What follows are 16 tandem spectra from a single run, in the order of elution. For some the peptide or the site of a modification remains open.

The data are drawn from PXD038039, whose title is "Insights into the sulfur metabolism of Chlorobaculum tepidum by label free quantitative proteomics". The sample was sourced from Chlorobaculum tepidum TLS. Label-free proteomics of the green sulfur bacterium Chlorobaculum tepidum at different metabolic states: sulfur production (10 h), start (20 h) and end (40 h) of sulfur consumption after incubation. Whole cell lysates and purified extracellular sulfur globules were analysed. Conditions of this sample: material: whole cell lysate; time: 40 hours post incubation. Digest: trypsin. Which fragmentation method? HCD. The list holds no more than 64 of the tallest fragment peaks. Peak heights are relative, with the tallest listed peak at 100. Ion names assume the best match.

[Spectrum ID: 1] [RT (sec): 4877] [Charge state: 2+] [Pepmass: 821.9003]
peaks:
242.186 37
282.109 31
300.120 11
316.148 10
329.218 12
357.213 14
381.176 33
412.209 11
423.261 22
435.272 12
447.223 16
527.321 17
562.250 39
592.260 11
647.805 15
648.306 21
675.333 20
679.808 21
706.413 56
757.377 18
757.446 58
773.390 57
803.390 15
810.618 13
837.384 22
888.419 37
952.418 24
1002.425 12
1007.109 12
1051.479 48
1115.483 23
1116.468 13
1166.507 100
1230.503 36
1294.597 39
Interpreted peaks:
527.321  b5
647.805  y11-CH4SO(2+)
648.306  y11-CH4SO(2+) 13C
679.808  y11(2+)
773.390  y7-CH4SO
837.384  y7
888.419  y8-CH4SO
952.418  y8
1051.479  y9-CH4SO
1115.483  y9
1166.507  y10-CH4SO
1230.503  y10
Sequences that fit:
1. GILKDYDSSVQM(ox)NR with an M+1 precursor | 90%
Modifications: oxidation on M12; Protein match: DUF4136 domain-containing protein (CT1519, Q8KCA5); Position in protein: 164-177

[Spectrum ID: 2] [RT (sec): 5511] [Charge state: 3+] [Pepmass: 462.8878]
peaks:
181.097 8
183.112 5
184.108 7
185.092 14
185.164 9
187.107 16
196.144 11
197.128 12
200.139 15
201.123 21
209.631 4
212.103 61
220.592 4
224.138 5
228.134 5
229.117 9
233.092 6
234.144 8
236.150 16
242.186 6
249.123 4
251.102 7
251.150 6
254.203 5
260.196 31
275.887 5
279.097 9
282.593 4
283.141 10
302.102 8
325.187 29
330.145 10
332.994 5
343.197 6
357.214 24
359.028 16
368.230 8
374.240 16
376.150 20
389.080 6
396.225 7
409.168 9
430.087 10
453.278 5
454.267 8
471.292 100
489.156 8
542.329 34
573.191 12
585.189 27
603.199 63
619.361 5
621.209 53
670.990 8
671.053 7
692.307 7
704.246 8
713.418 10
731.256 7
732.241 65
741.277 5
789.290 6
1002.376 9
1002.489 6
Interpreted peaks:
184.108  int. PN-CO
187.107  b2
200.139  int. NL-CO
212.103  int. PN
228.134  int. NL
236.150  y4(2+)
242.186  y2-H2O
260.196  y2
283.141  int. APN
325.187  int. PNL
357.214  y3-NH3
374.240  y3
396.225  int. IAPN
454.267  y4-NH3
471.292  y4
489.156  b4
542.329  y5
585.189  b5-H2O
603.199  b5
704.246  a6
732.241  b6
Sequences that fit:
1. SVYDNEIAPNLK plus an aluminium ion in place of three protons (+23.958 Da), site not determined | 90%
Protein match: Ketol-acid reductoisomerase (NADP(+)) (ilvC, Q8KER7); Position in protein: 87-98

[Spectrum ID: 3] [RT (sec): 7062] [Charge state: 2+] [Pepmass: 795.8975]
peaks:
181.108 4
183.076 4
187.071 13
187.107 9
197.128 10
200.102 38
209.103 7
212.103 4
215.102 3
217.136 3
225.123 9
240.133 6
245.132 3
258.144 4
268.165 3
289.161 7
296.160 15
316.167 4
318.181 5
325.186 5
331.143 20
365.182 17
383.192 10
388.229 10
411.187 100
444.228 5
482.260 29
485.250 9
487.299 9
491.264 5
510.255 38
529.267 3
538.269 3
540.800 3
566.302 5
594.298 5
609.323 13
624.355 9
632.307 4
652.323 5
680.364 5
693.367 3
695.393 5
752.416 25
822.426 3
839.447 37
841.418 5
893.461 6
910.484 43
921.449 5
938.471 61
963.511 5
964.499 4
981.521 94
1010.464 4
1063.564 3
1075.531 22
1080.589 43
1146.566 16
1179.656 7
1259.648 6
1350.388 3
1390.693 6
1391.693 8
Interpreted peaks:
183.076  b2-NH3
200.102  b2
316.167  int. MLA
325.186  int. PNL
331.143  b3
444.228  b4
485.250  y3
529.267  y8-H2O(2+)
538.269  y8(2+)
652.323  b6
841.418  y6
921.449  y7-NH3
938.471  y7
1075.531  y8
1146.566  y9
1259.648  y10
1390.693  y11
1391.693  y11 13C
Sequences that fit:
1. AQMLAHPNLEYFR with an M+1 precursor | 99%
Modifications: none; Protein match: Chaperone protein HtpG (htpG, Q8KE61); Position in protein: 437-449

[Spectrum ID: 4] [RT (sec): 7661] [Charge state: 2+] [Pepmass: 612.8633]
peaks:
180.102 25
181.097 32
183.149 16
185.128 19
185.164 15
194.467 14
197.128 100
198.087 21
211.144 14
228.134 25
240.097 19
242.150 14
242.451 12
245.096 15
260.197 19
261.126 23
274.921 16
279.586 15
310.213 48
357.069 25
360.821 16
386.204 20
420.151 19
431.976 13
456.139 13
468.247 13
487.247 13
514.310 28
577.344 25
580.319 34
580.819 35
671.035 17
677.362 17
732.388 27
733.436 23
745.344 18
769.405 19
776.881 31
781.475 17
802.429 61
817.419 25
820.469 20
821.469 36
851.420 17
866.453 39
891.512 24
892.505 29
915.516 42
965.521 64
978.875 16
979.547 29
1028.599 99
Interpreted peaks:
197.128  b2
260.197  y2
310.213  b3
802.429  y7
915.516  y8
965.521  b9
1028.599  y9
Sequences that fit:
1. PVLLGENIEIK | 70%

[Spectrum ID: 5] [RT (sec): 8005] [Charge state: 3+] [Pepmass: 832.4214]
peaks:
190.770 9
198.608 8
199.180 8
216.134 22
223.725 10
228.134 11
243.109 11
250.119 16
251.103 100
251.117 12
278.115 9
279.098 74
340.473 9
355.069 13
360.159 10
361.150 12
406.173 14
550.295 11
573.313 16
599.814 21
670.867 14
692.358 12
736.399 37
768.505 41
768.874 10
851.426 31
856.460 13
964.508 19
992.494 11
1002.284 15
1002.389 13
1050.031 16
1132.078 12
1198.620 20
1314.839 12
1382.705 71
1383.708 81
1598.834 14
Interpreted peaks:
216.134  int. SK
228.134  int. VQ
243.109  int. QN
250.119  int. NY-CO
251.103  a2
278.115  int. NY
279.098  b2
360.159  b3-H2O
406.173  int. QNY
599.814  y10(2+)
736.399  y6
851.426  y7
964.508  y8
1050.031  y18-NH3(2+)
1198.620  y10
1382.705  y12
1383.708  y12 13C
Sequences that fit:
1. DYVQNYLSKPSPHLDTLAFER with an M+2 precursor | 90%
Modifications: none; Protein match: ADP-L-glycero-D-manno-heptose-6-epimerase (rfaD, Q8KCZ9); Position in protein: 311-331

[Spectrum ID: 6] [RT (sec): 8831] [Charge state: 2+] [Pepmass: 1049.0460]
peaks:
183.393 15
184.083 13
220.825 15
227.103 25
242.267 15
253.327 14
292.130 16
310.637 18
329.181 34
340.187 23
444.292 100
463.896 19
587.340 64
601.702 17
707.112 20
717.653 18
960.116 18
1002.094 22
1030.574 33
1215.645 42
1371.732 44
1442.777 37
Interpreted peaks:
292.130  int. QY
329.181  b3
444.292  y4
1030.574  y9
1215.645  y11
1371.732  y13
1442.777  y14
Sequences that fit:
1. SIQYYAGVNAPINFN(deam)GLVR | 90%
Modifications: deamidation on N15; Protein match: AcrB/AcrD/AcrF family protein (CT2047, Q8KAV4); Position in protein: 610-628

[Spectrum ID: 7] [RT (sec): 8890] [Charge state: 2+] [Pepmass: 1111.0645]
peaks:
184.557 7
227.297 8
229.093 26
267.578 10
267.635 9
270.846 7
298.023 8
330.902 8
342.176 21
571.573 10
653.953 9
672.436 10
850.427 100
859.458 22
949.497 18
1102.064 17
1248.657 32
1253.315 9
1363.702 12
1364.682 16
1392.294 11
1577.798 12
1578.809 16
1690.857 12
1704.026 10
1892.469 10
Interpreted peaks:
229.093  b2
342.176  b3
850.427  y7
949.497  y8
1248.657  y10
Sequences that fit:
1. NNLTAETIDWLVPHQANQR with an M+1 precursor | 90%
Modifications: none; Protein match: Beta-ketoacyl-[acyl-carrier-protein] synthase III (fabH, Q8KAP2); Position in protein: 242-260

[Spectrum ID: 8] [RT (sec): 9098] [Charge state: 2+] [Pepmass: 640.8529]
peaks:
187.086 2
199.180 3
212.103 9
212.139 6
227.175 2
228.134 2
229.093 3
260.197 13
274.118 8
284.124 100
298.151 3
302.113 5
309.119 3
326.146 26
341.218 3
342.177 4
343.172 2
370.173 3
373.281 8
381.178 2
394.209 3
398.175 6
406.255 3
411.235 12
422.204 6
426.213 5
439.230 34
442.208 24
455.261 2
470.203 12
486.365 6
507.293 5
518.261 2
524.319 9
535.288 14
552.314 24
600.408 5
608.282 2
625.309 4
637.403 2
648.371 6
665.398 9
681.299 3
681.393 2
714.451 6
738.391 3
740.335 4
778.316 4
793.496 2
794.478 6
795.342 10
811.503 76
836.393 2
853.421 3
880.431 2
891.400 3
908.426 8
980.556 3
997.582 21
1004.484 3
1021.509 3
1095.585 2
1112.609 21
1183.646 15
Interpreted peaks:
199.180  int. LL-CO
212.103  int. PN
227.175  int. LL
228.134  int. NL
229.093  int. NN
260.197  y2
274.118  int. DW-CO
284.124  b3
302.113  int. DW
326.146  int. PNN
341.218  int. NLL
342.177  int. NNL
373.281  y3
406.255  y7(2+)
439.230  int. PNNL
442.208  a4
455.261  int. NNLL
470.203  b4
486.365  y4
552.314  int. PNNLL
600.408  y5
665.398  int. PNNLLI
681.299  b6
714.451  y6
778.316  b7-NH3
794.478  y7-NH3
795.342  b7
811.503  y7
880.431  a8
891.400  b8-NH3
908.426  b8
980.556  y8-NH3
997.582  y8
1004.484  b9-NH3
1021.509  b9
1095.585  y9-NH3
1112.609  y9
1183.646  y10
Sequences that fit:
1. PADWPNNLLIK | 99%
Modifications: none; Protein match: Peroxiredoxin (CT1747, Q8KBN8); Position in protein: 165-175; Termini: one end was not made by the enzyme

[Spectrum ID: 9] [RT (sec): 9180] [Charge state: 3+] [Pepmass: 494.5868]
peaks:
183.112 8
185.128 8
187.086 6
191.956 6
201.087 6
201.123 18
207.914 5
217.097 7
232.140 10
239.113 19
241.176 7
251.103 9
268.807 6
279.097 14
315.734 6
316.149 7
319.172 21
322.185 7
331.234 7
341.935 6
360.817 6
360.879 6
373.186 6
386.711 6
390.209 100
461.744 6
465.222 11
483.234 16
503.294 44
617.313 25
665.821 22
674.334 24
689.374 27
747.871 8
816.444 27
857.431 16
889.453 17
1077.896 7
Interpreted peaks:
183.112  b2-H2O
185.128  int. IA
201.087  int. AE
201.123  b2
232.140  y2
251.103  int. DY-CO
279.097  int. DY
316.149  b3
319.172  y3
373.186  y4-NH3
390.209  y4
503.294  y5
689.374  y6
889.453  y8
Sequences that fit:
1. TVDYIAEWIASGR with an M+1 precursor | 99%
Modifications: none; Protein match: Glycosyltransferase (CT0344, Q8KFI2); Position in protein: 394-406

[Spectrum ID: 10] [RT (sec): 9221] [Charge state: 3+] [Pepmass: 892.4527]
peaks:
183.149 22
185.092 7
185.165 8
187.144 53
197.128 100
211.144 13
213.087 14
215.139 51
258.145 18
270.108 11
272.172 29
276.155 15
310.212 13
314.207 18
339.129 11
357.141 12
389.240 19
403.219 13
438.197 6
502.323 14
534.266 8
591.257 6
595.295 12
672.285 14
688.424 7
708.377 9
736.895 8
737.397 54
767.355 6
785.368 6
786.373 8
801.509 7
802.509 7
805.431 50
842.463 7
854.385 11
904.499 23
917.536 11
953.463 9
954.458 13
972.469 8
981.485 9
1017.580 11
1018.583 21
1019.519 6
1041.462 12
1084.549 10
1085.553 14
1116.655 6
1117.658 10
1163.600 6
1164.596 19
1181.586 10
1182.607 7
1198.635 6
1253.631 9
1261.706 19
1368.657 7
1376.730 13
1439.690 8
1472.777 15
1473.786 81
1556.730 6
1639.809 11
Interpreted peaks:
187.144  a2
197.128  b2-H2O
215.139  b2
272.172  y2
310.212  int. VPL
314.207  b3
403.219  y7(2+)
534.266  int. PLGHE
595.295  y5
708.377  y6
805.431  y7
904.499  y8
1019.519  y9
1253.631  y11
1368.657  y12
1439.690  y13
1639.809  y15
Sequences that fit:
1. TLVLSTDPAHSLADSFDVPLGHEPR with an M+1 precursor | 99%
Modifications: none; Protein match: arsenite-transporting ATPase (CT2070, Q8KAT5); Position in protein: 32-56

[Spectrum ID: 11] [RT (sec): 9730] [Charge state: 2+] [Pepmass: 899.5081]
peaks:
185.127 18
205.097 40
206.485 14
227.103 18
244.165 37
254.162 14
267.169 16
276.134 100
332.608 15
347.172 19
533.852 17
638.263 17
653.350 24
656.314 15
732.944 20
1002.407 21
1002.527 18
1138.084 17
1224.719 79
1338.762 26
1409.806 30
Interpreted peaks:
185.127  int. AI
205.097  b2
227.103  int. PE
244.165  y2
276.134  b3
653.350  int. PELLAE
1224.719  y11
1338.762  y12
1409.806  y13
Sequences that fit:
1. GFAIANPELLAEISKPK | 90%
Modifications: none; Protein match: Histidinol-phosphate aminotransferase (hisC, Q8KD01); Position in protein: 221-237; Termini: one end was not made by the enzyme

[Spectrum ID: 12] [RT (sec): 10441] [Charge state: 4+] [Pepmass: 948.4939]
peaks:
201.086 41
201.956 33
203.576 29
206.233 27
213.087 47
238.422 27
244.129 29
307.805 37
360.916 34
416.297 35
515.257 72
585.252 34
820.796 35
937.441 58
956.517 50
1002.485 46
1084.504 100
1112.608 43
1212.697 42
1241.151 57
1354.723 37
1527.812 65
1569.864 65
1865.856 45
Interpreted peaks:
244.129  int. VGS
416.297  y3
585.252  int. PDVGSE
937.441  b8
1084.504  b9
1241.151  y23(2+)
Sequences that fit:
1. LSHQDQDLFLLPDVGSEIAAIEADKN(deam)LQPTDKIR | 40%
2. LSHQDQDLFLLPDVGSEIAAIEADKNLQPTDKIR with an M+1 precursor | 10%
3. LSHQDQDLFLLPDVGSEIAAIEADKNLQ(deam)PTDKIR | 5%
A deamidated peptide is hard to tell from a heavier isotope of the unmodified one.

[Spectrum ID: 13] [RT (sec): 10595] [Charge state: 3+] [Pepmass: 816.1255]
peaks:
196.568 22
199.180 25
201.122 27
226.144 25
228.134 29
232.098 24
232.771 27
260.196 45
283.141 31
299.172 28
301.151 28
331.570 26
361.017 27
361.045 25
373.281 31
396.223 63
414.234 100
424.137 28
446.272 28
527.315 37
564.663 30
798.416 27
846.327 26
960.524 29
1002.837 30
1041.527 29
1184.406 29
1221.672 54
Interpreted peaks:
201.122  int. SL
228.134  int. IN
260.196  y2
283.141  b3-H2O
299.172  int. INA
301.151  b3
373.281  y3
396.223  b4-H2O
414.234  b4
527.315  b5
1221.672  y10
Sequences that fit:
1. DGKLINAVSGGLVKEDFESLILK with an M+1 precursor | 90%
Modifications: none; Protein match: Thiol:disulfide interchange protein, thioredoxin family (CT1023, Q8KDM3); Position in protein: 155-177

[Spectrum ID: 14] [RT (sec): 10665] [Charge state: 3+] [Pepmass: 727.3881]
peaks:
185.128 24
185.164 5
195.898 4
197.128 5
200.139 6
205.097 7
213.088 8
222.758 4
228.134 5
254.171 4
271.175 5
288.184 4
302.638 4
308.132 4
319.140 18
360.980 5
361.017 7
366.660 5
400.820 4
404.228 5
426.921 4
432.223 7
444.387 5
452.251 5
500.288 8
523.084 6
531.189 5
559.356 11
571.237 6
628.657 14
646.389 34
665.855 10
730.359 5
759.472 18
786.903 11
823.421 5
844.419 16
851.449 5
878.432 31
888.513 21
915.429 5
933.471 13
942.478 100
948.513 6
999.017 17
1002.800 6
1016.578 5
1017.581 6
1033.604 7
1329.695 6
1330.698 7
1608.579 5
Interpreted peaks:
205.097  b2
271.175  y2-NH3
319.140  b3
404.228  a4
432.223  b4
559.356  y5
571.237  int. PDTQE
646.389  y6
759.472  y7
888.513  y8
1016.578  y9
1017.581  y9 13C
1329.695  y12
1330.698  y12 13C
Sequences that fit:
1. GFNLLTGFPDTQEISTAVLR with an M+1 precursor | 90%
Modifications: none; Protein match: Cell shape-determining protein MreB (mreB-2, Q8KCF2); Position in protein: 235-254

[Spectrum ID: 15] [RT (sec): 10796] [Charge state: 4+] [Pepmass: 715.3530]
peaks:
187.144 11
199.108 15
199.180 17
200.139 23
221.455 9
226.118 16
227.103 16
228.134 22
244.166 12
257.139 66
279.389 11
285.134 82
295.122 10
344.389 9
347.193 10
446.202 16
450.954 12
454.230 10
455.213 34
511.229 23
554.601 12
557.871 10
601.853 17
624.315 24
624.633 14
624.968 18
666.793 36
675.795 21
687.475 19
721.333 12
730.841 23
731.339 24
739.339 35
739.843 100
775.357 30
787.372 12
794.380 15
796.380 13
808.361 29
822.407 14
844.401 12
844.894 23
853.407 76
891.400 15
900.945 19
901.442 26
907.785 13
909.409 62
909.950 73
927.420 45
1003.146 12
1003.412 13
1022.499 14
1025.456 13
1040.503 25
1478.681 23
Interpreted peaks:
199.108  int. PE-CO
200.139  int. LN-CO
226.118  int. PGA
227.103  int. PE
228.134  int. LN
257.139  a2
285.134  b2
347.193  y3
455.213  b8-H2O(2+)
511.229  b4
624.315  b5
721.333  b6-H2O
730.841  y14-H2O(2+)
731.339  y14-H2O(2+) 13C
739.339  b6
739.843  y14(2+)
775.357  y7
787.372  y15-H2O(2+)
796.380  y15(2+)
808.361  b7-H2O
844.401  y16-H2O(2+)
844.894  y16-NH3(2+)
853.407  y16(2+)
900.945  y17-H2O(2+)
901.442  y17-NH3(2+)
909.409  b8-H2O
909.950  y17(2+)
927.420  b8
1022.499  b9-H2O
1040.503  b9
1478.681  y14
Sequences that fit:
1. HFPELDSTILNLPGAIDLVNENAAEK plus a calcium ion in place of two protons (+37.947 Da), site not determined | 40%

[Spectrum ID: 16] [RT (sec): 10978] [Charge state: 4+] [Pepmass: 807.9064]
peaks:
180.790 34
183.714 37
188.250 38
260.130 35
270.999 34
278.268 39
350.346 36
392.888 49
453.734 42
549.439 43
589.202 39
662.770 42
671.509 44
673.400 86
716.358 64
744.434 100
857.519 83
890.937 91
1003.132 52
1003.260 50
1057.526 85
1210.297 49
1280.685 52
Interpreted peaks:
716.358  b6
890.937  y16(2+)
1280.685  y11
Sequences that fit:
1. NLIM(ox)DIPSVMGFLGVDDNPTPLRPDEVEK with an M+1 precursor | 30%
2. NLIMDIPSVM(ox)GFLGVDDNPTPLRPDEVEK with an M+1 precursor | 20%
These differ only in where the modification sits.